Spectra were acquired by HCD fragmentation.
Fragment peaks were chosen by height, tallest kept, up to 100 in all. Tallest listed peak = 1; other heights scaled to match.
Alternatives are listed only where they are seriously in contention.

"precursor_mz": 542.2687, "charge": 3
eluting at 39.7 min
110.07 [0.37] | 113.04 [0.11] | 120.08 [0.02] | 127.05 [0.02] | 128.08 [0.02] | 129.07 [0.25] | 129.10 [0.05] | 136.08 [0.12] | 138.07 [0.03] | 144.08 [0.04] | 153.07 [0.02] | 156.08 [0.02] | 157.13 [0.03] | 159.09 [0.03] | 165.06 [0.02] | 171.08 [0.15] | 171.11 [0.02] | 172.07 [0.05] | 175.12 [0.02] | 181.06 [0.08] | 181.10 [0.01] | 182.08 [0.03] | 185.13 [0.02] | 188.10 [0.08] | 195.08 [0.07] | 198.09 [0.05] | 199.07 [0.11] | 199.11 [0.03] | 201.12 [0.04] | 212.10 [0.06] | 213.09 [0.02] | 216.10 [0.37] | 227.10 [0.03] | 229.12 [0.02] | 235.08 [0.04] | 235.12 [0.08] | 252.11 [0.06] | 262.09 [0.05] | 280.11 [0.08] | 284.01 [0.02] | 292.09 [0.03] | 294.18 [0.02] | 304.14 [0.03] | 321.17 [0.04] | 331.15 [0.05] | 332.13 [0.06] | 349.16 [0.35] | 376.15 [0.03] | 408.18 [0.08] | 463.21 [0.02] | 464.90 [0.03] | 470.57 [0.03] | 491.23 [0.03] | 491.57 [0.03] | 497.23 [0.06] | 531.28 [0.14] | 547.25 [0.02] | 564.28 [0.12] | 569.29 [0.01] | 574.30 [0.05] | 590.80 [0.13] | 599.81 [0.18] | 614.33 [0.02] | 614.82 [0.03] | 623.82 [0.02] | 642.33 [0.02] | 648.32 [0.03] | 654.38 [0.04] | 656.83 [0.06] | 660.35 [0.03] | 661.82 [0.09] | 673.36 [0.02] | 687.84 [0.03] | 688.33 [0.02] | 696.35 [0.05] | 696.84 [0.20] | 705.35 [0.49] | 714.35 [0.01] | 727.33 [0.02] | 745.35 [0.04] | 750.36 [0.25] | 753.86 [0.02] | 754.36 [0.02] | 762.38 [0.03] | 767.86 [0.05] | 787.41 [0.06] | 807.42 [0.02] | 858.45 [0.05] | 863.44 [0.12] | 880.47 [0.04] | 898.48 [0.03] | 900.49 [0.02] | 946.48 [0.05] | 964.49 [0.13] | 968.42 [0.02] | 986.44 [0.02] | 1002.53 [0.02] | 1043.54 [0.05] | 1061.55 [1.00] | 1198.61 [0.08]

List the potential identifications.
TNPNHPTLWRPEY, probability 0.99

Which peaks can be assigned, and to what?
110.07 immonium H
136.08 immonium Y
159.09 immonium W
171.11 internal PT-CO
181.10 internal PT-H2O
182.08 y1
188.10 a2
198.09 b2-H2O
199.07 b2-NH3
199.11 internal PT
212.10 internal NP
216.10 b2
227.10 internal PE
235.12 internal HP
252.11 internal NH
349.16 internal PNH
408.18 y3
463.21 internal NPNH
470.57 y11^3
531.28 y8^2
547.25 y4-NH3
564.28 y4
569.29 internal WRPE
590.80 y9-H2O^2
599.81 y9^2
648.32 y10-NH3^2
654.38 internal PTLWR
656.83 y10^2
660.35 internal PNHPTL
696.35 y11-H2O^2
696.84 y11-NH3^2
705.35 y11^2
750.36 y5
753.86 y12-NH3^2
754.36 y12-NH3^2 M+1
762.38 y12^2
863.44 y6
946.48 y7-H2O
964.49 y7
1043.54 y8-H2O
1061.55 y8
1198.61 y9